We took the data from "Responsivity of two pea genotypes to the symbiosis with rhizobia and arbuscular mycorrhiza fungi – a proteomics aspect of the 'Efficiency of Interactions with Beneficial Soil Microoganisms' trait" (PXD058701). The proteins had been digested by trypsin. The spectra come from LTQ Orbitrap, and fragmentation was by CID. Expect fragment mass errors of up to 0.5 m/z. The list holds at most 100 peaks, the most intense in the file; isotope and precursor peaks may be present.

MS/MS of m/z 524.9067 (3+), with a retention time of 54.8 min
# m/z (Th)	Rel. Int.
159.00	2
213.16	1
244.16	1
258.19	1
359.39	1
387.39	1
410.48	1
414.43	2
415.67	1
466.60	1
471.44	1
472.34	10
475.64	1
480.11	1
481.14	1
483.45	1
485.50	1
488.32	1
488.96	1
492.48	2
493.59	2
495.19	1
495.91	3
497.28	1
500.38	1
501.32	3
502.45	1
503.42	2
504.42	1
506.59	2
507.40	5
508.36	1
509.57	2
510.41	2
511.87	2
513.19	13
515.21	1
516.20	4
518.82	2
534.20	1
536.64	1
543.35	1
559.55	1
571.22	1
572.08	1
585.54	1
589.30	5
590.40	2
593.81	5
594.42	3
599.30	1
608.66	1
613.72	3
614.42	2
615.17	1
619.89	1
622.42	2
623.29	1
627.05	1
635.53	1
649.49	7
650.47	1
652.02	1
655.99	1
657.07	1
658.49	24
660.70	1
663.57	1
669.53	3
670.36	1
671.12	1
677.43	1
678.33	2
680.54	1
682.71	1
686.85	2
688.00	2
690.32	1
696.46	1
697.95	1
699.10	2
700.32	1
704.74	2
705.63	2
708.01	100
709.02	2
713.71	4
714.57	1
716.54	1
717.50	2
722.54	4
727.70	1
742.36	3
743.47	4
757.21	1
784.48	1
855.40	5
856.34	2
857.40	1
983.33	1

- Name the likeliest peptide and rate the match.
  #1 SAVENSTSDYDKEK [0.99]

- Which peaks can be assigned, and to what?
  159.00 → b2
472.34 → y12+++
495.91 → y13+++
593.81 → y10++
658.49 → y11++
708.01 → y12++
713.71 → b13++
743.47 → y13++